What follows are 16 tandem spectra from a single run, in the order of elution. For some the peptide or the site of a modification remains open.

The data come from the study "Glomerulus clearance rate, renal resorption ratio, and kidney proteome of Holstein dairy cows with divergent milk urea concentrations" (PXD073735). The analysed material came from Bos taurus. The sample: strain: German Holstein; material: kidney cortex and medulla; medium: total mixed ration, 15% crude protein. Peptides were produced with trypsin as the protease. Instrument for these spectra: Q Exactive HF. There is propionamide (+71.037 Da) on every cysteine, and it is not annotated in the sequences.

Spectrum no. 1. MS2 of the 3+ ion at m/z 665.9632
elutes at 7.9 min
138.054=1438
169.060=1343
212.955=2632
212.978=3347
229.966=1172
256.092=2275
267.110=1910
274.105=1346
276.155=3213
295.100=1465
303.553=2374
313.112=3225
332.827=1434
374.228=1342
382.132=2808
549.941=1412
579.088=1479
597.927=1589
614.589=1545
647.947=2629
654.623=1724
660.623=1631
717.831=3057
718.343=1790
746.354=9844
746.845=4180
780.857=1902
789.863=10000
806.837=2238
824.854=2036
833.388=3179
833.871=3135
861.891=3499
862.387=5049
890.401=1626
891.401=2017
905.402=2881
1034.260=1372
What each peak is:
mz,ion
276.155,y2 +EK
891.401,y7
717.831,y12^2
746.354,y13^2 +G
789.863,y14^2 +S
833.388,y15^2 +S
861.891,y16^2 +G
905.402,y17^2 +S
274.105,b3 +EGS
780.857,y14-H2O^2
824.854,y15-NH3^2
169.060,b2-H2O
256.092,b3-H2O
313.112,b4-H2O
862.387,y16^2 M+1
Peptide call: EGSGSSGTGEQKDN[Deamidated]QKEEK (0.55); or EGSGSSGTGEQKDNQ[Deamidated]KEEK (0.25)

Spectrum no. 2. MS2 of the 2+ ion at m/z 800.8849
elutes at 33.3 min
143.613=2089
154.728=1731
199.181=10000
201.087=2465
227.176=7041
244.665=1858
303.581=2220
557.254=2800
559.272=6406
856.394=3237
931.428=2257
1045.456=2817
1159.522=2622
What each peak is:
mz,ion
557.254,y4
856.394,y7 +GEL
227.176,b2 +II
931.428,b10
199.181,a2
Peptide call: IIGATDSSGELM[Oxidation]FLM (0.50); or IIGATDSSGELMFLM[Oxidation] (0.20)

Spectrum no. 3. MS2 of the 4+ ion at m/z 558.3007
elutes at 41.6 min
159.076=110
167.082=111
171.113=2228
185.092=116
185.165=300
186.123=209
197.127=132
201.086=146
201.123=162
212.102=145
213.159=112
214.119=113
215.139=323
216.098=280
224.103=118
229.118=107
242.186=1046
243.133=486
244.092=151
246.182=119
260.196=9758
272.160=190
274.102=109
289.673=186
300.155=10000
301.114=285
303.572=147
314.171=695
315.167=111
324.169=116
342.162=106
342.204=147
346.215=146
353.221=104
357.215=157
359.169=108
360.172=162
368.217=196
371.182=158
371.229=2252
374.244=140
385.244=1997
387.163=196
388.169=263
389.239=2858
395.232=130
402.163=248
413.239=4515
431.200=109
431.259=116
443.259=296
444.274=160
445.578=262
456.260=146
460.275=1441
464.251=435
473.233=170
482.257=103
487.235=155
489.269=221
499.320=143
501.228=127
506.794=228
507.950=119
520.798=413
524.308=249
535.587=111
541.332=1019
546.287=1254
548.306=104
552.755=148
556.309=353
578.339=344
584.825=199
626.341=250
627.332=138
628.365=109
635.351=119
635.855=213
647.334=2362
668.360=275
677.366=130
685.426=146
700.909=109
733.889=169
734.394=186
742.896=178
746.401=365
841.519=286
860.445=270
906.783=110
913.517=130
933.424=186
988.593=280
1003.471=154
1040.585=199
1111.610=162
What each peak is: none made
Peptide call: unassigned

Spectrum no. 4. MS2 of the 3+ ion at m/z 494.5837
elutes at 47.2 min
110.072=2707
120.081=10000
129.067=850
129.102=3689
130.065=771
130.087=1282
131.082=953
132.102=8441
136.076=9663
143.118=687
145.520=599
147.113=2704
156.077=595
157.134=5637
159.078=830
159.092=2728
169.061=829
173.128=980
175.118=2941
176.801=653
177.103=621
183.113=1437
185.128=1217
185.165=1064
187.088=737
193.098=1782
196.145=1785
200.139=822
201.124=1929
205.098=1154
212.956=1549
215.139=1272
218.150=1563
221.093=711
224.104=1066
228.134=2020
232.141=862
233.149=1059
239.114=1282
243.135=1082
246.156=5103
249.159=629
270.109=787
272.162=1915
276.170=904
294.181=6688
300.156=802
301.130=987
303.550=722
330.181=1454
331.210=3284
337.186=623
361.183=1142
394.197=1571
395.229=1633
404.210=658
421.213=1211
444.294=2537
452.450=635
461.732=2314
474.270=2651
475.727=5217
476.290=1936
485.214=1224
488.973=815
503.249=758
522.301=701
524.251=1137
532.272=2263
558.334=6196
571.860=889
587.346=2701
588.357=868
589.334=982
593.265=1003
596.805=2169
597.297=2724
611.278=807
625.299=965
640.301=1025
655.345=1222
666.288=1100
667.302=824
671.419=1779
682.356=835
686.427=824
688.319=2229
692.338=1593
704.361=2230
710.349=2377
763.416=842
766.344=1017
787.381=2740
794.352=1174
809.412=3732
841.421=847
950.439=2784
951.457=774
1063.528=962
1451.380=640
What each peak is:
mz,ion
132.102,y1 +L
233.149,y2 +T
185.128,b2 +AL
688.319,b6
787.381,b7 +V
394.197,b7^2
950.439,b8 +Y
475.727,b8^2
1063.528,b9 +L
532.272,b9^2
625.299,b11^2 +EG
215.139,y2-H2O
272.162,y3-H2O
640.301,y11-H2O^2
667.302,b12-NH3^2
157.134,a2
300.156,LEG internal
110.072,Imm-H
136.076,Imm-Y
Peptide call: ALNDHHVYLEGTL (0.99)
Chemical formula: C66H100N18O21 | Order not shown by the fragments: A1-L2, N3-H6, E10-G11

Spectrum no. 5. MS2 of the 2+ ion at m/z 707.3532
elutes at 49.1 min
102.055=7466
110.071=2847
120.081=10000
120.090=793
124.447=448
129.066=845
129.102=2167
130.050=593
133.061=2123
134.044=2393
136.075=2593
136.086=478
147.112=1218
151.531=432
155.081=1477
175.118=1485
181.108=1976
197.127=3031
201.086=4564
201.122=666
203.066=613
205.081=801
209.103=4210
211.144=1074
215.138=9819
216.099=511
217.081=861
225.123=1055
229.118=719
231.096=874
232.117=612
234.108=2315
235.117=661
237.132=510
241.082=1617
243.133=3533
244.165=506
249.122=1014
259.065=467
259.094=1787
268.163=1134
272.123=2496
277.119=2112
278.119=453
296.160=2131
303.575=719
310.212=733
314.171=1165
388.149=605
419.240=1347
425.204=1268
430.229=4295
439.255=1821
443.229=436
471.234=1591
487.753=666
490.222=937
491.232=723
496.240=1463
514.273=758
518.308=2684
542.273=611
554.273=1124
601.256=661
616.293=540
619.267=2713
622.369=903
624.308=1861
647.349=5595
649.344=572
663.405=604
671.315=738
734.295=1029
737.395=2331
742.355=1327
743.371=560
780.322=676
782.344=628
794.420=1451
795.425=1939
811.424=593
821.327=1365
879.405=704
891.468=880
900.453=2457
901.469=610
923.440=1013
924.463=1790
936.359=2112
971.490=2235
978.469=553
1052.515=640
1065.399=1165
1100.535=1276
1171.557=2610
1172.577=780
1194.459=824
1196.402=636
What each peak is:
mz,ion
133.061,y1 +N
234.108,y2 +T
430.229,y4 +PV
624.308,y6 +GH
737.395,y7 +L
900.453,y8 +Y
971.490,y9 +A
1100.535,y10 +E
243.133,b2 +EI
314.171,b3 +A
216.099,y2-H2O
217.081,y2-NH3
225.123,b2-H2O
296.160,b3-H2O
425.204,b4-H2O
496.240,b5-H2O
102.055,a1
215.138,a2
272.123,AEA internal
471.234,YLGH internal
110.071,Imm-H
136.075,Imm-Y
Peptide call: EIAEAYLGHPVTN (0.99)
Chemical formula: C63H96N16O21 | Order not shown by the fragments: E1-I2, G8-H9, P10-V11

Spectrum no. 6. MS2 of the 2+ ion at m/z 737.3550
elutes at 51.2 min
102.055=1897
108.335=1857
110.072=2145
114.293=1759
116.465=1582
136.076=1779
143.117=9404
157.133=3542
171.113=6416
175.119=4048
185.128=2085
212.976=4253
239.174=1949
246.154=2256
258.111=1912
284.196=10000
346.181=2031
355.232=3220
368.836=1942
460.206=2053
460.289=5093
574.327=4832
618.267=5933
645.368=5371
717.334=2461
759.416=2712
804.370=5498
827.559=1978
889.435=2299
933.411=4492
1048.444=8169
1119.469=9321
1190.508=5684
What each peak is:
mz,ion
175.119,y1 +R
460.206,y4 +MGN[Ammonia-loss]
618.267,y6 +GT
717.334,y7 +V
804.370,y8 +S
933.411,y9 +E
1048.444,y10 +D
1119.469,y11 +A
1190.508,y12 +A
171.113,b2 +GI
284.196,b3 +L
355.232,b4 +A
143.117,a2
157.133,LA-CO internal
185.128,LA internal
258.111,AAD internal
102.055,Imm-E
Peptide call: GILAADESVGTMGN[Ammonia-loss]R (0.60)

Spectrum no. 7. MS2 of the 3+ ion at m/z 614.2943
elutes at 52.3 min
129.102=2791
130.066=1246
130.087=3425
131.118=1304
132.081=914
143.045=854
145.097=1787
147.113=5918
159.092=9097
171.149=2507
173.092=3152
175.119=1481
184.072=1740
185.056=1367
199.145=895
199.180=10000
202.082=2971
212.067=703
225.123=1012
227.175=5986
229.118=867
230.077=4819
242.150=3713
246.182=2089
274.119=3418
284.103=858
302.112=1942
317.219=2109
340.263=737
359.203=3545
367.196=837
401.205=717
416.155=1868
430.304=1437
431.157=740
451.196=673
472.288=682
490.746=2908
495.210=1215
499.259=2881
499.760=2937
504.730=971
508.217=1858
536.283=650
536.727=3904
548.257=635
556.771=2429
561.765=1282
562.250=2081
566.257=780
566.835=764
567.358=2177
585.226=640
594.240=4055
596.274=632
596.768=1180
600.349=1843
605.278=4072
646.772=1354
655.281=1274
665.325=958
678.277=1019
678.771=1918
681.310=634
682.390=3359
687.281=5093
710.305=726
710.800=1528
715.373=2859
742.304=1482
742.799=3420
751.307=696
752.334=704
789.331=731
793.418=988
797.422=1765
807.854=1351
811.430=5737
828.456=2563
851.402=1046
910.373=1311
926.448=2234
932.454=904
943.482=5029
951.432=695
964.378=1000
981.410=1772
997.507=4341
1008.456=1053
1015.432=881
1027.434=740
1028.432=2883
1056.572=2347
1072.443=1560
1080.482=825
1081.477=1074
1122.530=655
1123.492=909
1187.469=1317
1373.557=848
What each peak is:
mz,ion
175.119,y1 +R
451.196,y3 +M[Oxidation]E
789.331,y6 +SNH
1015.432,y8 +PE
508.217,y8^2
1072.443,y9 +G
536.727,y9^2
1187.469,y10 +N[Deamidated]
594.240,y10^2
1373.557,y11 +W
687.281,y11^2
751.307,y12^2 +Q
807.854,y13^2 +I
227.175,b2 +LI
340.263,b3 +I
951.432,y8-CH4SO
504.730,y9-CH4SO^2
655.281,y11-CH4SO^2
678.277,y11-H2O^2
678.771,y11-NH3^2
742.304,y12-H2O^2
742.799,y12-NH3^2
199.180,a2
159.092,Imm-W
Peptide call: LIIQWN[Deamidated]GPESNHM[Oxidation]ER (0.99)
Chemical formula: C79H121N23O26S | Order not shown by the fragments: P8-E9, S10-H12, M13-E14

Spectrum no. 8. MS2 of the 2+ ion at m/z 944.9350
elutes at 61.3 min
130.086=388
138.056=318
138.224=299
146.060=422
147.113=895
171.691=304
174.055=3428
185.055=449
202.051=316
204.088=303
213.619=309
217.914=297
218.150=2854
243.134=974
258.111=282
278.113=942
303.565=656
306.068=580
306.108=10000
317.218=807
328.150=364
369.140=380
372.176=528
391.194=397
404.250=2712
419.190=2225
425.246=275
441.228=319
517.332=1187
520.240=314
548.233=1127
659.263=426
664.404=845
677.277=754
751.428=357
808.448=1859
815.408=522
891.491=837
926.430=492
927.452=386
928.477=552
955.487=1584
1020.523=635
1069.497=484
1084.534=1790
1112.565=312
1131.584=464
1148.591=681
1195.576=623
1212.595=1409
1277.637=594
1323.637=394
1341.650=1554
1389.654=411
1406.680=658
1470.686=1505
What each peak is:
mz,ion
147.113,y1 +K
218.150,y2 +A
317.218,y3 +V
404.250,y4 +S
517.332,y5 +L
664.404,y6 +F
751.428,y7 +S
808.448,y8 +G
955.487,y9 +M[Oxidation]
1084.534,y10 +E
1212.595,y11 +Q
1341.650,y12 +E
1470.686,y13 +E
306.108,b2 +SW[Dioxidation]
419.190,b3 +I
548.233,b4 +E
677.277,b5 +E
130.086,y1-NH3
891.491,y9-CH4SO
1148.591,y11-CH4SO
1195.576,y11-NH3
1277.637,y12-CH4SO
1323.637,y12-H2O
1406.680,y13-CH4SO
659.263,b5-H2O
278.113,a2
391.194,a3
520.240,a4
243.134,IE internal
258.111,EQ internal
372.176,IEE internal
Peptide call: SW[Dioxidation]IEEQEM[Oxidation]GSFLSVAK (0.90)
Chemical formula: C82H125N19O30S | Order not shown by the fragments: S1-W2

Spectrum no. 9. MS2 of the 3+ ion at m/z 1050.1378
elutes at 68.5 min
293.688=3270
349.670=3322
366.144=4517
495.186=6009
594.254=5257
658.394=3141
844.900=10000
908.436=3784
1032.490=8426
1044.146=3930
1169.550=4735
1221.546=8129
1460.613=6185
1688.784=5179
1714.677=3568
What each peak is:
mz,ion
658.394,y5
1032.490,y9
1169.550,y10 +H
1688.784,y15
844.900,y15^2
1221.546,y22^2
366.144,b2 +FW[Dioxidation]
495.186,b3 +E
594.254,b4 +V
1460.613,b12
1044.146,precursor-H2O^3
Peptide call: FW[Dioxidation]EVISDEHGIDPTGTYHGDSDLQLER (0.40)

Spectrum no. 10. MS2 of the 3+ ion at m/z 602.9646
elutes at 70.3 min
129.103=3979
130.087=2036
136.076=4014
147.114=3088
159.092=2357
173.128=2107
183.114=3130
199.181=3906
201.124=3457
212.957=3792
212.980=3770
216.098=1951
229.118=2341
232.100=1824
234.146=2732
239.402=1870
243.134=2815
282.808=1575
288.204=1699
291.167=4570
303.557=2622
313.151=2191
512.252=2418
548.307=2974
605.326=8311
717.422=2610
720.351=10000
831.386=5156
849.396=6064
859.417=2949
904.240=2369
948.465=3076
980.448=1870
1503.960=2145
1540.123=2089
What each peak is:
mz,ion
147.114,y1 +K
234.146,y2 +S
291.167,y3 +G
548.307,y6 +GSL
605.326,y7 +G
720.351,y8 +N[Deamidated]
849.396,y9 +E
948.465,y10 +V
859.417,b8
129.103,y1-H2O
130.087,y1-NH3
831.386,y9-H2O
512.252,b5-H2O
173.128,VT-CO internal
183.114,VT-H2O internal
201.124,VT internal
229.118,EV internal
Peptide call: GPDFLVTEVEN[Deamidated]GGSLGSK (0.90)
Chemical formula: C78H123N19O30 | Order not shown by the fragments: G1-E8, G13-L15

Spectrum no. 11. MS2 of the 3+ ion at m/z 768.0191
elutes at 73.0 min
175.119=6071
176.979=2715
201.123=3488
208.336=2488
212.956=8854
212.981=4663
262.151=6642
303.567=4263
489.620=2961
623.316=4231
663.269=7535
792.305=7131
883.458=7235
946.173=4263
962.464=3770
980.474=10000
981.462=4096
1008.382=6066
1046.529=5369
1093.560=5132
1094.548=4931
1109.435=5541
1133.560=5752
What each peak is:
mz,ion
175.119,y1 +R
262.151,y2 +S
663.269,y6
792.305,y7 +E
1008.382,y9 +SE
1109.435,y10 +T
980.474,b8
1093.560,b9 +L
962.464,b8-H2O
201.123,VT internal
Peptide call: EALKEFDFLVTSEEGDNDSR selected as M+1 (0.90)
Chemical formula: C98H149N25O39 | Order not shown by the fragments: E1-F8, S12-E13, G15-D18

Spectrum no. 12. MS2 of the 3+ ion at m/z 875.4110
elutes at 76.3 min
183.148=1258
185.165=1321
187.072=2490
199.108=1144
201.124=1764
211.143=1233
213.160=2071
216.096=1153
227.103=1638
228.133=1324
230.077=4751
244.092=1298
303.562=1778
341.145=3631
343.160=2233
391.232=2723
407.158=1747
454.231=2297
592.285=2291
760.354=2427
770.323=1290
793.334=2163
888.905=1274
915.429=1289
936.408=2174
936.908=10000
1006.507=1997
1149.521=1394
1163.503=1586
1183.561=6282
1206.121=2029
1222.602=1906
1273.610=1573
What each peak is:
mz,ion
391.232,y3 +PFK
1183.561,y11
592.285,y11^2
230.077,b2 +ND
343.160,b3 +I
1163.503,b10
216.096,GGT internal
407.158,QDY internal
Peptide call: NDIQDYVSVEYLPPHMGGTDPFK selected as M+2 (0.60)

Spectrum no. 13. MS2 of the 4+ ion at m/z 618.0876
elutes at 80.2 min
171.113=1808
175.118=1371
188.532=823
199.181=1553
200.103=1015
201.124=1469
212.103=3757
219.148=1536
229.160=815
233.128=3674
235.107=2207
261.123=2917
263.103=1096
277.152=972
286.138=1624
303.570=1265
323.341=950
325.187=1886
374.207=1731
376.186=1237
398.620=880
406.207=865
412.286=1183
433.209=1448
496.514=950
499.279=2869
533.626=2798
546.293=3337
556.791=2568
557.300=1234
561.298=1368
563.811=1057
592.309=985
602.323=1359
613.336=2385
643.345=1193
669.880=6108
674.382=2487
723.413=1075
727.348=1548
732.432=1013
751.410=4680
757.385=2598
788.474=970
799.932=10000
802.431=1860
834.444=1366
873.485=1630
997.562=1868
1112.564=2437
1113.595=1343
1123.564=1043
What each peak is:
mz,ion
732.432,y6
997.562,y9 +GAH
499.279,y9^2
1112.564,y10 +D
556.791,y10^2
613.336,y11^2 +I
669.880,y12^2 +L
751.410,y13^2 +Y
799.932,y14^2 +P
533.626,y14^3
171.113,b2 +LG
546.293,b5 +LDF
643.345,b6 +P
757.385,b7 +N
212.103,PN internal
233.128,PY-CO internal
235.107,DF-CO internal
261.123,PY internal
263.103,DF internal
277.152,YL internal
286.138,GLD internal
325.187,PNL internal
374.207,LPY internal
376.186,LDF internal
433.209,GLDF internal
Peptide call: LGLDFPNLPYLIDGAHRLTQSK selected as M+1 (0.98)
Chemical formula: C113H178N30O32 | Order not shown by the fragments: L1-G2, L3-F5, G14-H16, R17-K22

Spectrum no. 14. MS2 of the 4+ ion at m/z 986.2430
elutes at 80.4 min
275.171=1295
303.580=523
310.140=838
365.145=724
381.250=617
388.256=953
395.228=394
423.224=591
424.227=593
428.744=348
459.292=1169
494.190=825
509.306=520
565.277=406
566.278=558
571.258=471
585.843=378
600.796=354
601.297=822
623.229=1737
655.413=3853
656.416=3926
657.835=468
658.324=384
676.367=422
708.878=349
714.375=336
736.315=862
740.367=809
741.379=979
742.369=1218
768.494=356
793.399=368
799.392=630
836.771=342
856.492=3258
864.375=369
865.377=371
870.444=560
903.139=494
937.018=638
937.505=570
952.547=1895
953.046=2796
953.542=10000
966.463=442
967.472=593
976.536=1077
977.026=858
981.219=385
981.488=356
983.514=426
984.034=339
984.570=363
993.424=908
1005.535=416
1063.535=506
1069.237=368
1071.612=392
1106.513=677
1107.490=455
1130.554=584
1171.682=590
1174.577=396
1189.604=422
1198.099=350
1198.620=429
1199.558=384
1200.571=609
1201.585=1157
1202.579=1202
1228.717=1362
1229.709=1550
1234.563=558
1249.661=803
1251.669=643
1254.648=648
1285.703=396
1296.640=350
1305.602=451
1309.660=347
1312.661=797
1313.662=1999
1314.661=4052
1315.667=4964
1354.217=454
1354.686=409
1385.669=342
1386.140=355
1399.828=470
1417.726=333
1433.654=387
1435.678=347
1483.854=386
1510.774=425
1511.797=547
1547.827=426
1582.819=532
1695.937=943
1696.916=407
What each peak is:
mz,ion
856.492,y8
428.744,y8^2
984.570,y9 +K
1071.612,y10 +S
585.843,y11^2 +V
1285.703,y12 +D
708.878,y13^2 +M
1198.099,y21^2
1254.648,y22^2 +I
836.771,y22^3
903.139,y24^3 +AQ
983.514,y26^3 +LQ
967.472,b16^2
1189.604,y21-NH3^2
1309.660,y23-H2O^2
1314.661,precursor^3
Peptide call: LHDEEIQELQAQIQ[Deamidated]EQHVQIDMDVSKPDLTAALR (0.10); or LHDEEIQELQAQIQEQHVQIDMDVSKPDLTAALR selected as M+1 (0.10); or LHDEEIQELQAQIQEQ[Deamidated]HVQIDMDVSKPDLTAALR (0.10); or LHDEEIQ[Deamidated]ELQAQIQEQHVQIDMDVSKPDLTAALR (0.10)

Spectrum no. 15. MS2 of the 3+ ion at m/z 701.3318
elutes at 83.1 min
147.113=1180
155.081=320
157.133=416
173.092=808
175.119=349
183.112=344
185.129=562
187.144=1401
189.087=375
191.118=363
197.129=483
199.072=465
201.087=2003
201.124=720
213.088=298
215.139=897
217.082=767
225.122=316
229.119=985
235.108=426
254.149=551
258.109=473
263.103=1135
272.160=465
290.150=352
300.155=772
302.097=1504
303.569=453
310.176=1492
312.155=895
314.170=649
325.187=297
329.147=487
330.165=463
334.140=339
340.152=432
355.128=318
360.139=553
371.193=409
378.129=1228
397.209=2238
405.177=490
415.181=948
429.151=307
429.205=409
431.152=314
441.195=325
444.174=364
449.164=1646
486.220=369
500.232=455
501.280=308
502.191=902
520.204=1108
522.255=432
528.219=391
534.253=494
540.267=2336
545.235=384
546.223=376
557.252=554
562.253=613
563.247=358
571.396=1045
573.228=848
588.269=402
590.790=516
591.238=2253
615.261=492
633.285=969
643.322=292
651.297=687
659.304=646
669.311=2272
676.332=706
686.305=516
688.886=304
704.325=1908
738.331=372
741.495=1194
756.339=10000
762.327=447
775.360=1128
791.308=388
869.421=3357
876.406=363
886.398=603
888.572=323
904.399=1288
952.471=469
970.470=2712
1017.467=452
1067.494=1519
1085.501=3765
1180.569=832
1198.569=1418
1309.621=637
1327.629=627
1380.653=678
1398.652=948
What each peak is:
mz,ion
147.113,y1 +K
310.176,y2 +Y
397.209,y3 +S
540.267,y4 +E[Methyl]
669.311,y5 +E
756.339,y6 +S
869.421,y7 +L
970.470,y8 +T
1085.501,y9 +D
1198.569,y10 +L
1327.629,y11 +E
1398.652,y12 +A
290.150,b3 +AAF
405.177,b4 +D
520.204,b5 +D
591.238,b6 +A
704.325,b7 +I
775.360,b8 +A
904.399,b9 +E
522.255,y4-H2O
651.297,y5-H2O
738.331,y6-H2O
952.471,y8-H2O
1067.494,y9-H2O
534.253,y9-H2O^2
1180.569,y10-H2O
590.790,y10-H2O^2
1309.621,y11-H2O
1380.653,y12-H2O
502.191,b5-H2O
573.228,b6-H2O
686.305,b7-H2O
886.398,b9-H2O
563.247,a6
676.332,a7
876.406,a9
157.133,AI-CO internal
173.092,AE-CO internal
183.112,LS-H2O internal
185.129,AI internal
187.144,TL-CO internal
189.087,DT-CO internal
197.129,TL-H2O internal
199.072,DT-H2O internal
201.087,AE internal
201.124,LS internal
215.139,TL internal
217.082,DT internal
229.119,LD internal
235.108,FD-CO internal
263.103,FD internal
300.155,DAI internal
302.097,DDA internal
312.155,LDT-H2O internal
314.170,IAE internal
330.165,LDT internal
334.140,AFD internal
360.139,SEE[Methyl] internal
371.193,DAIA internal
378.129,FDD internal
415.181,DDAI internal
449.164,AFDD internal
Peptide call: AAFDDAIAELDTLSEE[Methyl]SYK (0.90)
Chemical formula: C92H140N20O36 | Order not shown by the fragments: A1-F3

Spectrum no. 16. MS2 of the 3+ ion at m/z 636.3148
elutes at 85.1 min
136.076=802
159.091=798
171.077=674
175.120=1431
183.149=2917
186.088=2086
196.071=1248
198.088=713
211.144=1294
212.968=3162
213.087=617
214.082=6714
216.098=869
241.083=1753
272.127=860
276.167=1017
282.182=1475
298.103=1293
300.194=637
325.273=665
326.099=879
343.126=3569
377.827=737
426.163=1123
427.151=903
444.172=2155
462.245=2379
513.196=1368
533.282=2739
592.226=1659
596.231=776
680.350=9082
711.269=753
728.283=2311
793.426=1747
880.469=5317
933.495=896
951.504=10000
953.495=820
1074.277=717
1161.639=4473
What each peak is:
mz,ion
175.120,y1 +R
276.167,y2 +T
462.245,y3 +W
533.282,y4 +A
680.350,y5 +F
793.426,y6 +I
880.469,y7 +S
951.504,y8 +A
1161.639,y10 +PI
214.082,b2 +[Formyl]-GQ
343.126,b3 +E
444.172,b4 +T
933.495,y8-H2O
196.071,b2-H2O
326.099,b3-NH3
426.163,b4-H2O
427.151,b4-NH3
513.196,b5-H2O
728.283,b7-H2O
186.088,a2
183.149,PI-CO internal
198.088,TN-H2O internal
211.144,PI internal
216.098,TN internal
282.182,PIA internal
159.091,Imm-W
Peptide call: [Formyl]-GQETSTNPIASIFAWTR (0.85)
Chemical formula: C84H127N23O28 | Order not shown by the fragments: G1-Q2, S5-N7, P8-I9